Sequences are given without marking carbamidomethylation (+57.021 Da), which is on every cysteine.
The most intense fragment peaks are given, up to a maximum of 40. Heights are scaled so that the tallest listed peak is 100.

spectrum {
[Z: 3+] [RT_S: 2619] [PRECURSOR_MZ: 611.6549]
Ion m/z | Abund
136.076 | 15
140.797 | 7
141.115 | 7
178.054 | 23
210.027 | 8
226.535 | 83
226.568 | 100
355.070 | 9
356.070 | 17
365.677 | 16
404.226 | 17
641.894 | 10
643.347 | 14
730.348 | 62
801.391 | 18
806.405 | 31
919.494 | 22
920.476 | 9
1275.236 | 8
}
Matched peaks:
- immonium Y, 136.076
- y7++, 365.677
- y4, 404.226
- b7, 643.347
- y7, 730.348
- y8, 801.391
- b8, 806.405
- b9, 919.494
Sequences that fit:
1) AADKGTVYILAPNDGTAR	high, 90%
Bonds covered: 6 of 17; Protein match: Monosaccharide ABC transporter substrate-binding protein, CUT2 family (SAMN02745226_00333, A0A1M7RY77); Protein positions: 234-251; Organism: Fervidobacterium gondwanense; Neutral mass: 1831.943 Da; Order not shown by the fragments: A1-V7, P12-D14, G15-R18

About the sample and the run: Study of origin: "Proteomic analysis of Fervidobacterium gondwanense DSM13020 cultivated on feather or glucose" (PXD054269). Origin (species): Fervidobacterium gondwanense DSM 13020. Sample details: strain: DSM 13020; genome: CP126501. Enzyme: trypsin. Acquisition was done on Orbitrap Exploris 480.